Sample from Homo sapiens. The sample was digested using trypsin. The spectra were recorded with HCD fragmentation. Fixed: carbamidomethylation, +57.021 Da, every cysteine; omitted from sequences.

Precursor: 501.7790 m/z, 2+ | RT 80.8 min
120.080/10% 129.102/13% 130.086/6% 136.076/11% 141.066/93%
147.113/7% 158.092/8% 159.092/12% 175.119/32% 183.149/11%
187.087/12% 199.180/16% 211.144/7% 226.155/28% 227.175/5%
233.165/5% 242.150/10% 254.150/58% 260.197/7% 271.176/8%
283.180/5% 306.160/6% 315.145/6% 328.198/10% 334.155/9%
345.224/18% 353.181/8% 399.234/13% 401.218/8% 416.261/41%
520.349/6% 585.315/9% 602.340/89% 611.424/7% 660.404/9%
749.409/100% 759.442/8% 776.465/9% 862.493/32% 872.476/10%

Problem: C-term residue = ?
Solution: Arginine (R)

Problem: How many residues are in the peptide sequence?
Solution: The peptide has 8 residues.

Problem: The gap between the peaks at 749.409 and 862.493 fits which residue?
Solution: The step is 113.084; leucine or isoleucine (L/I) has residue mass 113.084 and matches it.

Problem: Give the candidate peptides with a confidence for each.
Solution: (+43.01)-PLFWAGLR
Conf.: 99%

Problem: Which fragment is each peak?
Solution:
  175.119 y1
  345.224 y3
  416.261 y4
  602.340 y5
  749.409 y6
  862.493 y7
  141.066 b1
  254.150 b2
  401.218 b3
  158.092 y1-17
  271.176 y2-17
  328.198 y3-17
  399.234 y4-17
  585.315 y5-17
  226.155 a2
  242.150 int. AGL
  306.160 int. FW-28
  315.145 int. WAG
  334.155 int. FW
  120.080 imm(F)
  159.092 imm(W)

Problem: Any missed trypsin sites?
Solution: No site was missed.

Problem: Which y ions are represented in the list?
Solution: y1, y3, y4, y5, y6 and y7.

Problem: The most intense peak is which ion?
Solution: The ion y6 accounts for m/z 749.409: the last 6 residues (FWAGLR), charge 1+.